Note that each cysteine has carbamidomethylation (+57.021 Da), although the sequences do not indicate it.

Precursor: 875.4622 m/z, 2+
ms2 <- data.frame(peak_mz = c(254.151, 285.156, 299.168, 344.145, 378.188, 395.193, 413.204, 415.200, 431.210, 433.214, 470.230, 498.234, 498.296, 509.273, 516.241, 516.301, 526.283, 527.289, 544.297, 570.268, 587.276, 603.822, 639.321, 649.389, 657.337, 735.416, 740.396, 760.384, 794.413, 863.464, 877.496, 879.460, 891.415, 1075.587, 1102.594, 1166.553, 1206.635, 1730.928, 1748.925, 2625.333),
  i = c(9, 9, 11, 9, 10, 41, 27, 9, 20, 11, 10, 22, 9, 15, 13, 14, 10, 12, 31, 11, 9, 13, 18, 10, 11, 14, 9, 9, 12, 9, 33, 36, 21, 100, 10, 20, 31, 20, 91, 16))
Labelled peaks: 735.416 is y6, 879.460 is y8 +GS, 1075.587 is y10 +PV, 1206.635 is y11 +M, 603.822 is y11(2+), 431.210 is b4, 544.297 is b5 +I, 413.204 is b4-H2O, 526.283 is b5-H2O, 657.337 is b6-H2O, 516.301 is a5, 254.151 is int. PVG, 433.214 is int. TSIM
Peptide candidates: {"ELTSIMPVGSSINVFR": "90%"}
Calculated monoisotopic mass: 1748.9131 Da
Bond coverage: 5 of 15
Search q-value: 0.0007
Source protein: Actin-like protein arp5 (arp5, Q9Y7X8)
Position in protein: 657-672

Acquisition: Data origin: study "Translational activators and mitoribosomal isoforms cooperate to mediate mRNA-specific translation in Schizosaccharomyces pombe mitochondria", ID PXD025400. Origin (species): Schizosaccharomyces pombe 927. Conditions of this sample: material: mitochondria; extract: anti-cMyc immunoprecipitate. Proteolysis: trypsin. Instrument = timsTOF Pro.